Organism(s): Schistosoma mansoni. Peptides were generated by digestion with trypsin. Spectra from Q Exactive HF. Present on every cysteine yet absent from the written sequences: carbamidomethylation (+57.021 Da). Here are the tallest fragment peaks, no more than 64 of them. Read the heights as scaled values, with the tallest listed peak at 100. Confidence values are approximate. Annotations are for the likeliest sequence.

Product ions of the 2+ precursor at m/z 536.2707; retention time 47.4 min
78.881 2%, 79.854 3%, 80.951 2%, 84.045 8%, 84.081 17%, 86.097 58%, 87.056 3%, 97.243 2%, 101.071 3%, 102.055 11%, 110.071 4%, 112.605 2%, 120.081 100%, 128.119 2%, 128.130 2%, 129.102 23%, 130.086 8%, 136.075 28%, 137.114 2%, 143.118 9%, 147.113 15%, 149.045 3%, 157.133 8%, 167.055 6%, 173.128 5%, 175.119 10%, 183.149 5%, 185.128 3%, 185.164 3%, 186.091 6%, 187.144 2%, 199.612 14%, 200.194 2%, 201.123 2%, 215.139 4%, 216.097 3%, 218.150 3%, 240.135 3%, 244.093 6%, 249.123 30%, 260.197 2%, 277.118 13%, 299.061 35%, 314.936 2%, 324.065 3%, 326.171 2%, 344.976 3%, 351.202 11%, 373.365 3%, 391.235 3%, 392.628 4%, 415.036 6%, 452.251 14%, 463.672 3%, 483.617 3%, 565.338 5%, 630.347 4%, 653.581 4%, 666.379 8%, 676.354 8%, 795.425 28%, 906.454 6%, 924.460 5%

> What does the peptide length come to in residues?
It has 9 residues.

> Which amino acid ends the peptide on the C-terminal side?
K, that is, lysine.

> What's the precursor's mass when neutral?
M = (m/z − 1.00728) × 2 = 1070.527 Da.

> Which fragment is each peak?
y1 +K at 147.11, y3 +GF at 351.20, y4 +T at 452.25, y5 +L at 565.34, y6 +T at 666.38, y7 +E at 795.43, y8 +E at 924.46, b2 +FE at 277.12, y1-H2O at 129.10, y1-NH3 at 130.09, y8-H2O at 906.45, a2 at 249.12, internal TL-CO at 187.14, internal TL at 215.14, immonium E-H2O at 84.05, immonium K-NH3 at 84.08, immonium L/I at 86.10, immonium E at 102.06, immonium F at 120.08

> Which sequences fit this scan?
FEETLTGFK
Probability: 99%